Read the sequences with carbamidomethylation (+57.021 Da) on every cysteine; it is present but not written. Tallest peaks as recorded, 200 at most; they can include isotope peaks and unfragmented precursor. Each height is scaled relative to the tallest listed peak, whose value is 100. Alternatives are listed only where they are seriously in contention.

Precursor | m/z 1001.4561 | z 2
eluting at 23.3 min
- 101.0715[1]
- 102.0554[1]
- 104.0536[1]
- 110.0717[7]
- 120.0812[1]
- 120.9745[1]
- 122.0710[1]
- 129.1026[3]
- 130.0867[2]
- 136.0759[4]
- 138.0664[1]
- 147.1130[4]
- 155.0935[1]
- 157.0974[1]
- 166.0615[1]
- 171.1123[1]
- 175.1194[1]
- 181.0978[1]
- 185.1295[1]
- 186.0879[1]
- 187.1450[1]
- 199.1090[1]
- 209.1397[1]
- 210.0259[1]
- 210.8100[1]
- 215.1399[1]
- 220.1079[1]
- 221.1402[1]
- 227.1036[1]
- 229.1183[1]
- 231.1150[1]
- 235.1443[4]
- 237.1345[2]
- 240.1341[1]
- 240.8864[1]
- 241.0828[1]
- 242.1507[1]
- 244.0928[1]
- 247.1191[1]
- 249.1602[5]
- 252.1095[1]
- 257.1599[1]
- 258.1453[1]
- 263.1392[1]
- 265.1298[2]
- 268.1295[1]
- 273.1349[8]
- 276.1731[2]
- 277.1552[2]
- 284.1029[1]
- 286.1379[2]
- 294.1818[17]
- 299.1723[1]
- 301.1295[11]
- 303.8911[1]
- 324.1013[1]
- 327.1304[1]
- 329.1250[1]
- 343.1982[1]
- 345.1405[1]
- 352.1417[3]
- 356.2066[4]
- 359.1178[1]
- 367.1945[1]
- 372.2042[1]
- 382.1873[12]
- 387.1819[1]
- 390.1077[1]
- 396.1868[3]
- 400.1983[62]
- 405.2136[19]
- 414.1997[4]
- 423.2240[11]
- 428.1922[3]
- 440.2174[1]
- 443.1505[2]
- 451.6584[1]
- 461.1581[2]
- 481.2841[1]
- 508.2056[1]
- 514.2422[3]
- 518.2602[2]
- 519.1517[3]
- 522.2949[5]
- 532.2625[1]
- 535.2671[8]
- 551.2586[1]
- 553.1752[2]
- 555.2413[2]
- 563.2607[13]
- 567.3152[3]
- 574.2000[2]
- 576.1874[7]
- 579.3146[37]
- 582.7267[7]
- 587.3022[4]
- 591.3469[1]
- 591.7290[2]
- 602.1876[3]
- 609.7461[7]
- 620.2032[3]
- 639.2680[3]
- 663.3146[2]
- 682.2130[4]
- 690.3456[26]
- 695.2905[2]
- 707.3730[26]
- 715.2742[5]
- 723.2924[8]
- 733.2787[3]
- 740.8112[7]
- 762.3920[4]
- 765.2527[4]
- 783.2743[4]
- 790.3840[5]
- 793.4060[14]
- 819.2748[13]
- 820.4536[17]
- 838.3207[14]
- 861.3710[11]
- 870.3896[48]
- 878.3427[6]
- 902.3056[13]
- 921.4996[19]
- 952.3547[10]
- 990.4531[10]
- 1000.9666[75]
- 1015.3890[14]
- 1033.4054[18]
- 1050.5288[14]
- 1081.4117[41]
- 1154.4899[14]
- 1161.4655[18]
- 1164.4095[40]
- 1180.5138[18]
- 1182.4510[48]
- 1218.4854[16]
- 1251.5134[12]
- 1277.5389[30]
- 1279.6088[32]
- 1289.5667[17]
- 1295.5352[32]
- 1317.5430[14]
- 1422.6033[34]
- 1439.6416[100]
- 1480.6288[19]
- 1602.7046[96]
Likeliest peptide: YVHYCDNETIQGVEFK (high)
Mods: only the fixed ones
Theoretical neutral mass: 2000.8938 Da
Error: +1.9 ppm
Explained intensity: 67%
Bond coverage: 14 of 15
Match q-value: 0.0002
Assigned peaks: 147.1130 (y1); 294.1818 (y2); 423.2240 (y3); 522.2949 (y4); 579.3146 (y5); 707.3730 (y6); 820.4536 (y7); 921.4996 (y8); 1279.6088 (y11); 1439.6416 (y12); 1602.7046 (y13); 870.3896 (y14++); 263.1392 (b2); 400.1983 (b3); 563.2607 (b4); 723.2924 (b5); 838.3207 (b6); 952.3547 (b7); 1081.4117 (b8); 1182.4510 (b9); 591.7290 (b9++); 1295.5352 (b10); 1480.6288 (b12); 740.8112 (b12++); 129.1026 (y1-H2O); 130.0867 (y1-NH3); 276.1731 (y2-H2O); 277.1552 (y2-NH3); 405.2136 (y3-H2O); 690.3456 (y6-NH3); 1422.6033 (y12-NH3); 382.1873 (b3-H2O); 582.7267 (b9-H2O++); 1277.5389 (b10-H2O); 639.2680 (b10-H2O++); 235.1443 (a2); 372.2042 (a3); 535.2671 (a4); 157.0974 (internal GV); 186.0879 (internal QG); 187.1450 (internal TI-CO); 209.1397 (internal VH-CO); 215.1399 (internal TI); 229.1183 (internal VE); 237.1345 (internal VH); 242.1507 (internal IQ); 244.0928 (internal NE); 268.1295 (internal GVE-H2O); 273.1349 (internal HY-CO); 286.1379 (internal GVE); 299.1723 (internal IQG); 301.1295 (internal HY); 324.1013 (internal YC); 327.1304 (internal NET-H2O); 343.1982 (internal TIQ); 345.1405 (internal NET); 359.1178 (internal DNE); 390.1077 (internal CDN); 414.1997 (internal QGVE); 461.1581 (internal HYC); 519.1517 (internal CDNE); 553.1752 (internal YCDN); 576.1874 (internal HYCD); 101.0715 (imm. Q); 102.0554 (imm. E); 110.0717 (imm. H); 120.0812 (imm. F); 136.0759 (imm. Y)

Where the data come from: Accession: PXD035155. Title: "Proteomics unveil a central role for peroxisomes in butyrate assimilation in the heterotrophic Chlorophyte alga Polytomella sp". This sample is of Polytomella sp. SAG 198.80 origin. Digestion was done with trypsin. The data come from Q Exactive HF.